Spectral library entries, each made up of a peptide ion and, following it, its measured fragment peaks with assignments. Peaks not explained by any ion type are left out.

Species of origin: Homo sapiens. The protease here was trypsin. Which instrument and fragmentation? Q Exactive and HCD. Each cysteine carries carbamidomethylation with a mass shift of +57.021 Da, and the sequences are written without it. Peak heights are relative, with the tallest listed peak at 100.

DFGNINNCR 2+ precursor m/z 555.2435
    120.081 : 21 (F immonium)
    158.091 : 2 (y1-NH3)
    172.072 : 5 (internal-GN)
    175.118 : 7 (y1)
    200.139 : 2 (internal-NI-CO)
    205.097 : 1 (internal-FG)
    228.134 : 1 (internal-NI)
    235.107 : 100 (a2)
    245.090 : 2 (b2-H2O)
    263.102 : 21 (b2)
    285.156 : 1 (internal-GNI)
    302.113 : 2 (b3-H2O)
    318.122 : 4 (y2-NH3)
    320.124 : 7 (b3)
    335.148 : 6 (y2)
    432.165 : 5 (y3-NH3)
    434.167 : 6 (b4)
    449.193 : 11 (y3)
    546.206 : 10 (y4-NH3)
    563.235 : 45 (y4)
    676.318 : 24 (y5)
    773.331 : 3 (y6-NH3)
    790.363 : 12 (y6)
    830.358 : 11 (y7-NH3)
    847.382 : 48 (y7)
Match probability: 0.99

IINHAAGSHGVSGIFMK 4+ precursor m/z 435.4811
    120.081 : 26 (F immonium)
    129.102 : 22 (y1-H2O)
    130.086 : 16 (y1-NH3)
    147.113 : 25 (y1)
    199.180 : 100 (a2)
    227.175 : 22 (b2)
    240.135 : 3 (internal-SGI-H2O)
    258.144 : 10 (internal-SGI)
    260.143 : 4 (y2-H2O)
    278.153 : 29 (y2)
    323.146 : 4 (internal-NHA)
    341.217 : 9 (b3)
    365.192 : 5 (internal-INH)
    425.220 : 11 (y3)
    466.903 : 8 (y14+++)
    504.916 : 3 (y15+++)
    563.786 : 3 (b12-H2O++)
    595.802 : 4 (y12++)
    631.321 : 7 (y13++)
    682.360 : 12 (y6)
    699.843 : 3 (y14++)
    781.428 : 3 (y7)
    838.447 : 11 (y8)
Match probability: 0.99

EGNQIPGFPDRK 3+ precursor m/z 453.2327
    120.081 : 57 (F immonium)
    129.102 : 26 (y1-H2O)
    130.086 : 11 (y1-NH3)
    147.113 : 34 (y1)
    169.060 : 31 (b2-H2O)
    187.072 : 6 (b2)
    258.149 : 19 (y4++)
    283.103 : 45 (b3-H2O)
    300.130 : 25 (internal-GNQ)
    301.112 : 5 (b3)
    302.149 : 16 (internal-PGF)
    303.213 : 25 (y2)
    360.198 : 5 (y6++)
    399.715 : 5 (y7-H2O++)
    408.721 : 99 (y7++)
    411.161 : 30 (b4-H2O)
    418.240 : 13 (y3)
    429.172 : 7 (b4)
    497.280 : 11 (y4-H2O)
    498.268 : 7 (y4-NH3)
    515.292 : 100 (y4)
    520.780 : 6 (y9-NH3++)
    662.360 : 13 (y5)
    719.384 : 42 (y6)
    816.432 : 43 (y7)
Match probability: 0.99

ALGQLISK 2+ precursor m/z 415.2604
    129.102 : 12 (y1-H2O)
    130.086 : 5 (y1-NH3)
    143.117 : 4 (internal-LG-CO)
    147.112 : 8 (y1)
    157.133 : 100 (a2)
    158.092 : 1 (internal-GQ-CO)
    171.112 : 4 (internal-LG)
    185.128 : 22 (b2)
    186.087 : 38 (internal-GQ)
    199.180 : 9 (internal-LI-CO)
    201.123 : 2 (internal-IS)
    216.134 : 7 (y2-H2O)
    227.175 : 4 (internal-LI)
    234.144 : 33 (y2)
    242.148 : 4 (b3)
    299.171 : 63 (internal-LGQ)
    314.206 : 3 (internal-LIS)
    329.218 : 1 (y3-H2O)
    347.228 : 20 (y3)
    355.234 : 1 (internal-QLI)
    370.208 : 1 (b4)
    379.741 : 3 (y7++)
    412.255 : 10 (internal-LGQL)
    460.311 : 14 (y4)
    570.357 : 1 (y5-H2O)
    571.341 : 3 (y5-NH3)
    588.370 : 4 (y5)
    627.380 : 2 (y6-H2O)
    628.366 : 4 (y6-NH3)
    645.391 : 83 (y6)
    758.476 : 7 (y7)
Match probability: 0.99

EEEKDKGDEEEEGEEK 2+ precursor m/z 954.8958
    129.102 : 36 (y1-H2O)
    130.086 : 7 (y1-NH3)
    147.113 : 10 (y1)
    187.071 : 4 (internal-EG)
    231.097 : 8 (a2)
    241.082 : 15 (b2-H2O)
    258.145 : 25 (y2-H2O)
    259.092 : 14 (b2)
    276.156 : 24 (y2)
    387.189 : 5 (y3-H2O)
    388.135 : 4 (b3)
    405.203 : 5 (y3)
    462.219 : 27 (y4)
    591.264 : 19 (y5)
    613.246 : 23 (b5-H2O)
    631.258 : 16 (b5)
    720.302 : 14 (y6)
    741.339 : 7 (b6-H2O)
    752.808 : 5 (b13++)
    759.349 : 5 (b6)
    761.331 : 25 (y13++)
    816.845 : 10 (y14-H2O++)
    817.333 : 9 (b14++)
    825.854 : 14 (y14++)
    849.342 : 11 (y7)
    872.842 : 8 (b15-H2O++)
    881.841 : 10 (b15++)
    890.379 : 10 (y15++)
    913.382 : 7 (b8-H2O)
    931.406 : 8 (b8)
    945.889 : 100 (precursor-H2O++)
    978.395 : 11 (y8)
    1093.417 : 6 (y9)
    1150.444 : 41 (y10)
    1172.452 : 5 (b10-NH3)
    1189.508 : 5 (b10)
    1278.521 : 24 (y11)
    1375.528 : 8 (y12-H2O)
    1393.563 : 28 (y12)
    1429.573 : 8 (b12-H2O)
    1504.594 : 6 (b13)
    1521.637 : 5 (y13)
    1633.633 : 10 (b14)
Match probability: 0.99

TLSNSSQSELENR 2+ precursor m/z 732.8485
    175.119 : 35 (y1)
    187.144 : 100 (a2)
    201.123 : 11 (internal-LS)
    202.083 : 15 (internal-SN)
    215.139 : 50 (b2)
    243.134 : 11 (internal-EL)
    289.114 : 9 (internal-SNS)
    289.161 : 15 (y2)
    418.203 : 13 (y3)
    531.290 : 15 (y4)
    660.324 : 12 (y5)
    747.361 : 39 (y6)
    858.391 : 10 (y7-NH3)
    875.420 : 17 (y7)
    962.449 : 40 (y8)
    1049.487 : 30 (y9)
    1163.526 : 29 (y10)
    1233.537 : 15 (y11-NH3)
    1250.559 : 68 (y11)
Match probability: 0.99